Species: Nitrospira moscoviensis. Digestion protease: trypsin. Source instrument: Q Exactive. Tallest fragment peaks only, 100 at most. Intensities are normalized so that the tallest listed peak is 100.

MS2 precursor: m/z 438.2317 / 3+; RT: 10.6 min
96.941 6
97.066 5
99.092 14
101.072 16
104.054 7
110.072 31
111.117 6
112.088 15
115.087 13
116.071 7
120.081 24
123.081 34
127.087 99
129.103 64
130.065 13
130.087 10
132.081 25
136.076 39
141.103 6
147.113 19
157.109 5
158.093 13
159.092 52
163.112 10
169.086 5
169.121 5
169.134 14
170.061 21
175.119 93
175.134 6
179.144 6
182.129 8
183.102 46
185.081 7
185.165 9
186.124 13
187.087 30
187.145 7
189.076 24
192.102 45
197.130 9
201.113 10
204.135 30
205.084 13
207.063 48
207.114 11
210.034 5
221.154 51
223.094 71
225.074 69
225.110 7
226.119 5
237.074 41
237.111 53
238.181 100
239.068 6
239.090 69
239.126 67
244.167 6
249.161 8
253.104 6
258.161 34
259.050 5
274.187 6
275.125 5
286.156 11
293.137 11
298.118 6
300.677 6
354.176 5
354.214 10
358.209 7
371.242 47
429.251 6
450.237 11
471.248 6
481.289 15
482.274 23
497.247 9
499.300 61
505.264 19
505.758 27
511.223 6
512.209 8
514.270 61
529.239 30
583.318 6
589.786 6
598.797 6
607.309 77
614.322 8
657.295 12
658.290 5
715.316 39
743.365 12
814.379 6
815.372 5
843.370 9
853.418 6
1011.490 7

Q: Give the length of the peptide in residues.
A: The peptide has 10 residues.

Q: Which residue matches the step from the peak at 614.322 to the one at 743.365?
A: Gap of 129.043 observed, consistent with residue mass 129.043 for glutamate (E).

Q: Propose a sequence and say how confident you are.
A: {"VWQREDQPVR": "99%"}

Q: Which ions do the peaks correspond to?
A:
175.119  y1
607.309  y9^2+
499.300  y4
514.270  y8^2+
159.092  immonium W
371.242  y3
258.161  a2
529.239  internal QRED
505.758  y8-NH3^2+
482.274  y4-NH3
505.264  y8-H2O^2+
101.072  immonium Q
481.289  y4-H2O
112.088  immonium R-NH3
186.124  y3^2+
158.093  y1-NH3
743.365  y6
286.156  b2
450.237  y7^2+
354.214  y3-NH3
614.322  y5
598.797  y9-NH3^2+
471.248  internal WQR
274.187  y2
814.379  b6
157.109  y1-H2O